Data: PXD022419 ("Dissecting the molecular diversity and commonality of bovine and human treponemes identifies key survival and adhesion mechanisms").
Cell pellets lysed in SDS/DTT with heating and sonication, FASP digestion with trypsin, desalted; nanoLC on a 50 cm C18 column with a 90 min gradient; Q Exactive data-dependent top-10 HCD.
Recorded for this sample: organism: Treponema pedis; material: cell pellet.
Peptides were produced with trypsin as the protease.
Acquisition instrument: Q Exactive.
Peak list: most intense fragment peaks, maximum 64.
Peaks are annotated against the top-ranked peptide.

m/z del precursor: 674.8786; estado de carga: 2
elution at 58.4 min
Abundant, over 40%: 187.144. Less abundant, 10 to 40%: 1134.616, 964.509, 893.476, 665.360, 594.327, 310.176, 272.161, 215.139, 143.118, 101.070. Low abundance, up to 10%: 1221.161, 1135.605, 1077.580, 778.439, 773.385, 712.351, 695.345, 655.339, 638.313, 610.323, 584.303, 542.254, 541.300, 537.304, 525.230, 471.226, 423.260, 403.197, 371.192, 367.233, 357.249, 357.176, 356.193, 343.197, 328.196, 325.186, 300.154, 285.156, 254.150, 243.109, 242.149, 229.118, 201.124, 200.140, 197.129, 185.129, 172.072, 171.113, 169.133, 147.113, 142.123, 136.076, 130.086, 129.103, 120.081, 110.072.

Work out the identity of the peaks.
129.10 y1-H2O; 130.09 y1-NH3; 136.08 Y immonium; 143.12 LG-CO internal; 147.11 y1; 171.11 LG internal; 172.07 GN internal; 185.13 IA internal; 187.14 a2; 197.13 b2-H2O; 201.12 DL-CO internal; 215.14 b2; 229.12 DL internal; 242.15 GIA internal; 243.11 AGN internal; 254.15 b3-H2O; 272.16 b3; 285.16 GNL internal; 300.15 IAD internal; 310.18 y2; 356.19 LAGN internal; 357.18 GIAD internal; 367.23 b4-H2O; 371.19 ADLA internal; 423.26 y3; 537.30 y4; 594.33 y5; 665.36 y6; 778.44 y7; 893.48 y8; 964.51 y9; 1134.62 y11

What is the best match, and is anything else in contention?
TLGIADLAGNLYK
Posterior probability: 99%

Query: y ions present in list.
y1, y2, y3, y4, y5, y6, y7, y8, y9 and y11.

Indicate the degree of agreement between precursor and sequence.
Since the calculated m/z is 674.8772, the error works out to +2.1 ppm.

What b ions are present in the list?
b2 and b3.